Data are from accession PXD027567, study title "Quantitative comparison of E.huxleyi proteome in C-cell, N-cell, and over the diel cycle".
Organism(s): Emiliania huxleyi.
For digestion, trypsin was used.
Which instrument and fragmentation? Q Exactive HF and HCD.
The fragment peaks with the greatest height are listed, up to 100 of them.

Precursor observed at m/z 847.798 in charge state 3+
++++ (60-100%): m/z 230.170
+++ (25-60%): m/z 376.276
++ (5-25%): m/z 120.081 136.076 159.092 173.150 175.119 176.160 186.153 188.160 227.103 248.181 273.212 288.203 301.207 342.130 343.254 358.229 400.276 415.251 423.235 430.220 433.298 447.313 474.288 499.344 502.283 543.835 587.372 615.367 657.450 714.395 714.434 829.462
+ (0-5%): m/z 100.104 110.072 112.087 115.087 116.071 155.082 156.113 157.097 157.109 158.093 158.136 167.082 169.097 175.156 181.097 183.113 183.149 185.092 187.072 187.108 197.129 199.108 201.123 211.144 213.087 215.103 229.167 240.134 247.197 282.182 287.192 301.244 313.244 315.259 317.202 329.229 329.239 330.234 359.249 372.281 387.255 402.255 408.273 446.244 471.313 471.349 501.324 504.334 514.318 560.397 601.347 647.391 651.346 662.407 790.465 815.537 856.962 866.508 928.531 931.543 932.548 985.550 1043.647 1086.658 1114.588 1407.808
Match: [TMT6plex]-AGGSLVDVGEPEDWSRPIAK[TMT6plex]
How sure: very strong
Competing matches: none
Formula: C107[13C]8H183N27[15N]2O35
Calculated monoisotopic mass: 2540.3640 Da
Backbone bonds with an ion: 16 of 19
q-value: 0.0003
Measured neutral mass: 2540.372 Da
Residues the ladder does not order: P11-E12, W14-R16
Fragment ions:
- 376.276: y1
- 447.313: y2
- 560.397: y3
- 657.450: y4
- 329.229: y4 2+
- 1086.658: y7
- 543.835: y7 2+
- 601.347: y8 2+
- 714.395: y10 2+
- 856.962: y13 2+
- 301.207: b1
- 358.229: b2
- 415.251: b3
- 502.283: b4
- 615.367: b5
- 714.434: b6
- 829.462: b7
- 928.531: b8
- 985.550: b9
- 1114.588: b10
- 359.249: y1-NH3
- 273.212: a1
- 330.234: a2
- 387.255: a3
- 474.288: a4
- 587.372: a5
- 282.182: int PIA
- 342.130: int PED
- 430.220: int WSR
- 112.087: imm(R-NH3)
- 159.092: imm(W)
- 230.170: intact tag
Probably co-isolated: [TMT6plex]-LK[TMT6plex]DLDLDFTR, charge 2, m/z 847.50; its peaks: y1 175.119, y3 423.235, y5 651.346, b3 815.537, b5 1043.647